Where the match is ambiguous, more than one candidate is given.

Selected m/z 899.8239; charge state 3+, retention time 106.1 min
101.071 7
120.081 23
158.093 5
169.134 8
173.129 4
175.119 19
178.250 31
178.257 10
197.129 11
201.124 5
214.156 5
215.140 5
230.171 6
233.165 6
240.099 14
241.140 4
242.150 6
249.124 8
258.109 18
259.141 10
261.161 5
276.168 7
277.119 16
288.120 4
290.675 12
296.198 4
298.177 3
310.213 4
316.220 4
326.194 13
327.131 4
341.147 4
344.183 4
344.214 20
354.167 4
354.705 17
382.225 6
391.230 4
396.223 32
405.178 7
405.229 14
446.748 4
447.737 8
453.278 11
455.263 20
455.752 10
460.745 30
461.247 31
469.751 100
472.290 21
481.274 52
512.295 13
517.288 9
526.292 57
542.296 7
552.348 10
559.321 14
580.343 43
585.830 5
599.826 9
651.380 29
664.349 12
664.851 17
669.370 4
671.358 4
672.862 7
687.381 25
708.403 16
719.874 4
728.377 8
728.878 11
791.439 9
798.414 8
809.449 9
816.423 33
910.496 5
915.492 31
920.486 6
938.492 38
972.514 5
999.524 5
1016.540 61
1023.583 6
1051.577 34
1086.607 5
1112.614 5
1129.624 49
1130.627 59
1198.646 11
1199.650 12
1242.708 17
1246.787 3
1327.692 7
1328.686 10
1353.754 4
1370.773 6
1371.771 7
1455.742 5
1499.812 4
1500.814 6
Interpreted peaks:
- immonium Q, 101.071
- immonium F, 120.081
- y1-NH3+, 158.093
- int(PV-CO), 169.134
- int(TV-CO), 173.129
- y1+, 175.119
- int(PV), 197.129
- int(TV), 201.124
- int(QI-CO), 214.156
- int(IT), 215.140
- cleaved tag, 230.171
- int(LF-CO), 233.165
- int(EQ-H2O), 240.099
- b2++, 241.140
- int(QI), 242.150
- int(FE-CO), 249.124
- int(EQ), 258.109
- y2-NH3+, 259.141
- int(LF), 261.161
- y2+, 276.168
- int(FE), 277.119
- int(GTE), 288.120
- b3++, 290.675
- int(PVT), 298.177
- a1+, 316.220
- b4++, 326.194
- int(TEL), 344.183
- b1+, 344.214
- b5++, 354.705
- b6-H2O++, 396.223
- int(FEQ), 405.178
- b6++, 405.229
- a2+, 453.278
- y4-NH3+, 455.263
- b7-H2O++, 460.745
- b7-H2O++ iso1, 461.247
- b7++, 469.751
- y4+, 472.290
- b2+, 481.274
- b8-H2O++, 517.288
- b8++, 526.292
- y5-NH3+, 542.296
- a3+, 552.348
- y5+, 559.321
- b3+, 580.343
- b9++, 599.826
- b4+, 651.380
- b10++, 664.349
- b10++ iso1, 664.851
- y6-H2O+, 669.370
- y6+, 687.381
- b5+, 708.403
- b11++, 728.377
- b11++ iso1, 728.878
- b6-H2O+, 791.439
- y7-H2O+, 798.414
- b6+, 809.449
- y7+, 816.423
- a7+, 910.496
- y8+, 915.492
- b7-H2O+, 920.486
- b7+, 938.492
- y9+, 1016.540
- a8+, 1023.583
- b8+, 1051.577
- y10+, 1129.624
- y10+ iso1, 1130.627
- b9+, 1198.646
- b9+ iso1, 1199.650
- y11+, 1242.708
- b10+, 1327.692
- b10+ iso1, 1328.686
- y12-NH3+, 1353.754
- y12+, 1370.773
- y12+ iso1, 1371.771
- b11+, 1455.742
- y13+, 1499.812
- y13+ iso1, 1500.814
Top hit: [TMT6plex]-NHVAGTELFEQIITVEQSPVTR
Match probability: 0.99
Modifications: a TMT 6/10/11-plex tag on the N-terminus; Chemical formula: C116[13C]4H194N31[15N]O38; Mass error: +6.0 ppm; Bonds covered: 20 of 21; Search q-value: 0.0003; Protein match: UvrABC system protein A (Dhaf_2265, B8FST5)

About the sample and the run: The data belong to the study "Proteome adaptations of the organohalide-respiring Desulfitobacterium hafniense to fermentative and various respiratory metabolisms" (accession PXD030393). The sample was prepared from Desulfitobacterium hafniense DCB-2. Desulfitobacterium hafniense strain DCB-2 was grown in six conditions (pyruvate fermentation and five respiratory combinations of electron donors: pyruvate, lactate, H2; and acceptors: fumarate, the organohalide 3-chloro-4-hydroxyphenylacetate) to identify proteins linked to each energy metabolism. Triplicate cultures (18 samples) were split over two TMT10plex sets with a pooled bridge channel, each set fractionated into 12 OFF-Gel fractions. The sample: strain: DCB-2; material: cells; extract: OFF-Gel peptide fraction; fraction: 03. Peptides were produced with trypsin as the protease. Recorded with HCD fragmentation (instrument: Orbitrap Fusion Lumos).